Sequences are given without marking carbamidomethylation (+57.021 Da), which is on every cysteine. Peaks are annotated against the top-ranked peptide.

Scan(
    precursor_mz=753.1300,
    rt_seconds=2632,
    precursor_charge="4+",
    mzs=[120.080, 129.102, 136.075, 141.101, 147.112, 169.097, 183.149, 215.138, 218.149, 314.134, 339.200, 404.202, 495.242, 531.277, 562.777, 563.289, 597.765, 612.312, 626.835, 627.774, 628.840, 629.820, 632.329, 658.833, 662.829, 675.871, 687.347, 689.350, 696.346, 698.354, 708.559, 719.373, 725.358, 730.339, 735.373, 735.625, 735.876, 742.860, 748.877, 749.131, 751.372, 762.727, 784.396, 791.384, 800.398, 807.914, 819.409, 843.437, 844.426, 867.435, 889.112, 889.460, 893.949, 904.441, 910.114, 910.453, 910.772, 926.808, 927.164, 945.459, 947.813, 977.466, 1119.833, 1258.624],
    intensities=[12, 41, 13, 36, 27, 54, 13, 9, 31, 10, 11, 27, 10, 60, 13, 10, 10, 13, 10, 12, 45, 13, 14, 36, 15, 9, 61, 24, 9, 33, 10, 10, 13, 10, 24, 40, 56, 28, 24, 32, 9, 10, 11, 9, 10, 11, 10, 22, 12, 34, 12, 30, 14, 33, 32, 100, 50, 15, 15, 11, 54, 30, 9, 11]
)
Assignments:
| m/z | ion |
|---|---|
| 147.11 | y1 |
| 218.15 | y2 |
| 531.28 | y5 |
| 791.38 | y7 |
| 977.47 | y8 |
| 658.83 | y12++ |
| 687.35 | y13++ |
| 751.37 | y14++ |
| 807.91 | y15++ |
| 843.44 | y16++ |
| 893.95 | y17++ |
| 719.37 | y20+++ |
| 867.44 | y23+++ |
| 910.11 | y24+++ |
| 947.81 | y25+++ |
| 735.37 | y26++++ |
| 169.10 | b2 |
| 725.36 | b6 |
| 562.78 | b9++ |
| 612.31 | b10++ |
| 662.83 | b11++ |
| 698.35 | b12++ |
| 129.10 | y1-H2O |
| 626.84 | y12-CH4SO++ |
| 742.86 | y14-NH3++ |
| 689.35 | b12-H2O++ |
| 141.10 | a2 |
| 748.88 | precursor-NH3++++ |
| 314.13 | internal-PSE |
| 339.20 | internal-PIQ |
| 735.63 | y26++++ iso1 |
| 735.88 | y26++++ iso2 |
| 749.13 | precursor-NH3++++ iso1 |
| 910.45 | y24+++ iso1 |
Putative IDs:
  APIQWEERNVTAIQGPGGKWM[Oxidation]IPSEAK, probability 90%
Modifications: oxidation on M21
Calculated monoisotopic mass: 3008.5178 Da
Share of listed intensity explained: 69%
Bond coverage: 18 of 26
Protein's organism: Homo sapiens

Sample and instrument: The sample was taken from Homo sapiens. The protease here was trypsin. The method of fragmentation was HCD.